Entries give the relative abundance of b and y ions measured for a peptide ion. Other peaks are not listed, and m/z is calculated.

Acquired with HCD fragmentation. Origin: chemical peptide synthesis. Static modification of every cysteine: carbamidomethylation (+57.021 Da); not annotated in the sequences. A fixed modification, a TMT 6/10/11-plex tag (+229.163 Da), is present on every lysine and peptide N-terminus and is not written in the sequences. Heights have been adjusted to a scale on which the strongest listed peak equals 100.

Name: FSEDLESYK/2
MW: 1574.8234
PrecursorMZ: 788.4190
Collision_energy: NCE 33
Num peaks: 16
376.276 52 y1
377.239 52 b1
464.271 18 b2
539.339 22 y2
593.313 25 b3
626.371 54 y3
708.340 100 b4
755.414 23 y4
821.424 19 b5
868.498 54 y5
950.467 29 b6
983.525 15 y6
1037.499 12 b7
1112.567 6 y7
1199.599 18 y8
1200.562 14 b8

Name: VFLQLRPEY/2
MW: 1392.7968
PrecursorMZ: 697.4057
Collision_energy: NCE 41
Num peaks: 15
182.081 5 y1
311.124 3 y2
329.239 61 b1
408.177 35 y3
476.307 93 b2
493.821 24 b6^2
564.278 10 y4
589.391 83 b3
606.869 8 b8^2
677.362 11 y5
717.450 100 b4
805.420 14 y6
830.534 29 b5
918.504 21 y7
1065.573 56 y8

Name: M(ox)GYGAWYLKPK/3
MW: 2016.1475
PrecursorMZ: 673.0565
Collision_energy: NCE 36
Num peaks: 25
376.276 12 y1
377.206 6 b1
415.797 9 y3^2
434.227 1 b2
472.339 12 y4^2
473.328 100 y2
553.871 10 y5^2
597.290 2 b3
646.910 7 y6^2
654.312 2 b4
682.429 4 y7^2
710.939 7 y8^2
725.349 7 b5
772.920 6 b9^2
792.471 4 y9^2
820.982 18 y10^2
830.586 12 y3
911.428 5 b6
943.670 9 y4
1074.492 3 b7
1106.734 7 y5
1187.576 1 b8
1292.813 3 y6
1420.872 1 y8
1640.956 4 y10

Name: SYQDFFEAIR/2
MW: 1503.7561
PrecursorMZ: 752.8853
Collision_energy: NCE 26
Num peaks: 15
175.119 54 y1
317.202 12 b1
359.240 34 y3
480.266 11 b2
608.324 6 b3
723.351 100 b4
782.420 88 y6
870.419 16 b5
897.446 12 y7
1017.488 11 b6
1025.505 9 y8
1146.531 33 b7
1188.568 17 y9
1217.568 21 b8
1330.652 28 b9

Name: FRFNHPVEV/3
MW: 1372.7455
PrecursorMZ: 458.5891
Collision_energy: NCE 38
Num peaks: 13
118.086 16 y1
247.129 1 y2
267.173 3 b2^2
377.239 1 b1
397.729 26 b4^2
443.250 2 y4
466.259 100 b5^2
514.785 20 b6^2
564.319 9 b7^2
628.841 2 b8^2
680.408 2 b3
794.451 14 b4
931.510 10 b5